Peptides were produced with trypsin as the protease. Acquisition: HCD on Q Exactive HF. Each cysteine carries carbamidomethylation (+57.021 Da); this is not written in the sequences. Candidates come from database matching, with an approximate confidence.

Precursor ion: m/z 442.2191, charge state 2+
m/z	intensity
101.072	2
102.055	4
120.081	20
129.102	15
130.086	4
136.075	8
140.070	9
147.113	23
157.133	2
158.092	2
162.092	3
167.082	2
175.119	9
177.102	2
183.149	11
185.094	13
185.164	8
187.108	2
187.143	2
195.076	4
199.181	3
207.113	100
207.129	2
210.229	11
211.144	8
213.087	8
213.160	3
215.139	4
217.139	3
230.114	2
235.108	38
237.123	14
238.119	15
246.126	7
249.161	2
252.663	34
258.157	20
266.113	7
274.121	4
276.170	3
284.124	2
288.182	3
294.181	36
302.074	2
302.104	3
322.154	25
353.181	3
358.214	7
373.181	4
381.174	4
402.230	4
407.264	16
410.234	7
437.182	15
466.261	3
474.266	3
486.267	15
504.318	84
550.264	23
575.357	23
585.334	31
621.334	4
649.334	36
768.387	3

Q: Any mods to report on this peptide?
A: Reportable modification: yes; oxidation on M6.

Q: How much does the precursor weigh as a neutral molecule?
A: Taking the proton mass 1.00728 off the m/z and then multiplying by 2 gives 882.424 Da.

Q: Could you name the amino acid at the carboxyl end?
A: Arginine (R).

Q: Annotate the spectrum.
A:
* 207.113 = a(2)
* 235.108 = b(2)
* 649.334 = y(5)
* 585.334 = y(5)-CH4SO
* 322.154 = y(2)
* 550.264 = y(4)
* 120.081 = imm. F
* 258.157 = y(2)-CH4SO
* 437.182 = y(3)
* 486.267 = y(4)-CH4SO
* 175.119 = y(1)
* 373.181 = y(3)-CH4SO
* 158.092 = y(1)-NH3

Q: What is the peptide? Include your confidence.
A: SFVIDM[Oxidation]R 99%

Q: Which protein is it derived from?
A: Peptidase S41 (BSQ49_06310, A0A3Q8C9M8, Liquorilactobacillus hordei), residues 247 to 253.